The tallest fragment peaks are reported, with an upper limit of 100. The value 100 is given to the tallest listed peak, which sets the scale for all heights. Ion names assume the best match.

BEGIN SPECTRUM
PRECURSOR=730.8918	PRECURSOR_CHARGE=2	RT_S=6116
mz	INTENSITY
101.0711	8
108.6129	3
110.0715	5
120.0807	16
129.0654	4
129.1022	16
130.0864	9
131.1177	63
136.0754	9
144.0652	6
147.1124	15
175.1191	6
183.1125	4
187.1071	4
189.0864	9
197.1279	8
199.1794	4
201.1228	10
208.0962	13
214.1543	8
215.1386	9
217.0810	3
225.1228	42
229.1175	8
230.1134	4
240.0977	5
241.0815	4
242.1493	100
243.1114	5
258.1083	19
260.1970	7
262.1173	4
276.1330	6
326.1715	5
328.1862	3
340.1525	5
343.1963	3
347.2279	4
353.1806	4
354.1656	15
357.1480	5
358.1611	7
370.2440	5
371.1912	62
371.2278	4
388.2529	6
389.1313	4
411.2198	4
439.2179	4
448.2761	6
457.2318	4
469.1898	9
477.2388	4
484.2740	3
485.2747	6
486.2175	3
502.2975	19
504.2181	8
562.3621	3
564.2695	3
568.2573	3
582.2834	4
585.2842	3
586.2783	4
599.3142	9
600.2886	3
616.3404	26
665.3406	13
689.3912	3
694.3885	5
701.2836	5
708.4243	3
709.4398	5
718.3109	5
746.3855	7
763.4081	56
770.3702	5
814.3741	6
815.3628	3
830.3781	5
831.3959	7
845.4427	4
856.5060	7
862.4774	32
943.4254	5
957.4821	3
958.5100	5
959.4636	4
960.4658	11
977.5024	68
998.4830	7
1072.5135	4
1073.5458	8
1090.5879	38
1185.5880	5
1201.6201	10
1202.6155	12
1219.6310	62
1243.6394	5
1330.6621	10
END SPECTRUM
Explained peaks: 147.1124 = y1, 260.1970 = y2, 388.2529 = y3, 502.2975 = y4, 616.3404 = y5, 763.4081 = y6, 862.4774 = y7, 977.5024 = y8, 1090.5879 = y9, 1219.6310 = y10, 242.1493 = b2, 371.1912 = b3, 484.2740 = b4, 845.4427 = b7, 129.1022 = y1-H2O, 130.0864 = y1-NH3, 370.2440 = y3-H2O, 371.2278 = y3-NH3, 485.2747 = y4-NH3, 746.3855 = y6-NH3, 1201.6201 = y10-H2O, 1330.6621 = y11-NH3, 665.3406 = y11-H2O++, 225.1228 = b2-NH3, 353.1806 = b3-H2O, 354.1656 = b3-NH3, 214.1543 = a2, 343.1963 = a3, 201.1228 = internal-ID-CO, 229.1175 = internal-ID, 230.1134 = internal-QE-CO, 240.0977 = internal-QE-H2O, 258.1083 = internal-QE, 262.1173 = internal-FN, 328.1862 = internal-IDV, 340.1525 = internal-EID-H2O, 358.1611 = internal-EID, 457.2318 = internal-EIDV, 486.2175 = internal-QEID, 504.2181 = internal-FNNQ, 101.0711 = immonium Q, 120.0807 = immonium F, 1202.6155 = y10-H2O iso1
Interpretation: LQEIDVFNNQLK
Estimated probability: 0.99
Precursor error: +1.3 ppm; Matched intensity: 68%; Bonds covered: 10 of 11; From protein: Intersectin-1 (Itsn1, Q9Z0R4); Location: 596-607; Organism: Mus musculus; Order taken from the database: L1-Q2

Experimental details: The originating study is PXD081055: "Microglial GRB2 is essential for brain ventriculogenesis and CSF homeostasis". The sample was prepared from Mus musculus. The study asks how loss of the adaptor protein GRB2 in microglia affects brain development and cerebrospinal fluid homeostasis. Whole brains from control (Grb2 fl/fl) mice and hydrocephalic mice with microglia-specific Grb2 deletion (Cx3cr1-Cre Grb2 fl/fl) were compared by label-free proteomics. Whole brain lysed in RIPA, reduced, alkylated, chloroform/methanol precipitated, LysC/trypsin digested, C18 desalted; nanoLC (nanoACQUITY C18, 180 min gradient) on Q Exactive Plus, data-dependent top-20 HCD, label-free quantification. Sample details: material: whole brain; genotype: microglia-specific Grb2 knockout (Cx3cr1-Cre Grb2 fl/fl); health: hydrocephalus. The digesting enzyme was trypsin. Spectra were recorded on Q Exactive Plus using HCD fragmentation.